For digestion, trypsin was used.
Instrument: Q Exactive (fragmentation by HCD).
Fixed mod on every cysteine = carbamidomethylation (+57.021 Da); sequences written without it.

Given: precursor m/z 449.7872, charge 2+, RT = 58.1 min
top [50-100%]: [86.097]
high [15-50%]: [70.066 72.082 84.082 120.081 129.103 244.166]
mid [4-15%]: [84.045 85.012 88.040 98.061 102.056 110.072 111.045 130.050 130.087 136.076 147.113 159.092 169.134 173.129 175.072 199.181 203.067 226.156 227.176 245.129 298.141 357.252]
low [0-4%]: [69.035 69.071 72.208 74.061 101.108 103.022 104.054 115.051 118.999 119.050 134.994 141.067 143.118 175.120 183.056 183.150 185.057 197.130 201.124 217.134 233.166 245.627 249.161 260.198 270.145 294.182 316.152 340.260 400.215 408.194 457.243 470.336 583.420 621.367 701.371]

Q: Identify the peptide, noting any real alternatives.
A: DSIIIIPK
Reliability: firm, 99%

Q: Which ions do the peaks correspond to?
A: {"86.097": "immonium L/I", "244.166": "y2", "70.066": "immonium P", "129.103": "y1-H2O", "84.082": "immonium K-NH3", "147.113": "y1", "227.176": "internal II", "175.072": "a2", "199.181": "internal II-CO", "130.087": "y1-NH3", "298.141": "b3-H2O", "173.129": "internal SI-CO", "226.156": "y2-H2O", "357.252": "y3", "203.067": "b2", "88.040": "a1", "340.260": "internal III", "470.336": "y4", "201.124": "internal SI", "583.420": "y5", "316.152": "b3", "101.108": "immonium K", "185.057": "b2-H2O"}

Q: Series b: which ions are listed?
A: b2 and b3.

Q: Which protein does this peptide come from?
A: Glucose-1-phosphate adenylyltransferase (glgC, Q1PUT0, Kuenenia stuttgartiensis), residues 409 to 416.